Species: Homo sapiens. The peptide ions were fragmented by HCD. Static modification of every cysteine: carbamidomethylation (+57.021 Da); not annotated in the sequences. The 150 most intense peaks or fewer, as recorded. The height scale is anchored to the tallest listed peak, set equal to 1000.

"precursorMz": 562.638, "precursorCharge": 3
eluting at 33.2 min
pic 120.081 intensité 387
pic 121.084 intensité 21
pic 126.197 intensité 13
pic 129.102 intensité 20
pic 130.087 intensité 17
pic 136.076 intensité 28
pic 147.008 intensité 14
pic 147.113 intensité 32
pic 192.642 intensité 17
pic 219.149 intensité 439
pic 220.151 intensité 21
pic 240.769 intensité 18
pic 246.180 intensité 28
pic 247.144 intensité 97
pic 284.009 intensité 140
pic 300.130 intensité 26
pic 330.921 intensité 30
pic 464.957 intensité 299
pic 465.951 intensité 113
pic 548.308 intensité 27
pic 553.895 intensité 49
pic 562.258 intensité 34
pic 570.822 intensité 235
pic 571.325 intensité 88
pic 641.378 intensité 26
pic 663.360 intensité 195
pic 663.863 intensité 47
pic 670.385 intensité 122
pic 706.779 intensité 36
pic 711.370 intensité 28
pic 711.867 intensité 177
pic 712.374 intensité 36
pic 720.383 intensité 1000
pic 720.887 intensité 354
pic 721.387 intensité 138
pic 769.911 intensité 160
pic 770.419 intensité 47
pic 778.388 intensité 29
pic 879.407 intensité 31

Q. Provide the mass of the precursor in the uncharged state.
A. 1684.892 Da, calculated as (m/z − 1.00728) × 3.

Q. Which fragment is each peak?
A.
147.11  y1
246.18  y2
548.31  y5
570.82  y10²⁺
663.36  y12²⁺
720.38  y13²⁺
769.91  y14²⁺
247.14  b2
129.10  y1-H2O
130.09  y1-NH3
711.37  y13-H2O²⁺
711.87  b13-H2O²⁺
219.15  a2
300.13  internal NGQ
120.08  imm F
121.08  imm F 13C
220.15  a2 13C
571.33  y10²⁺ 13C
663.86  y12²⁺ 13C
712.37  b13-H2O²⁺ 13C
720.89  y13²⁺ 13C
721.39  y13²⁺ 13C2
770.42  y14²⁺ 13C

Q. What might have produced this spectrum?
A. FVNGQPRPLESSQVK
Match confidence: 99%

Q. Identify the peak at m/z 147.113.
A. The identity of the m/z 147.113 peak is y1: the last residue (K), charge 1+.

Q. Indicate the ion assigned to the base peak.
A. What appears at m/z 720.383 is y13²⁺, namely the last 13 residues (NGQPRPLESSQVK), charge 2+.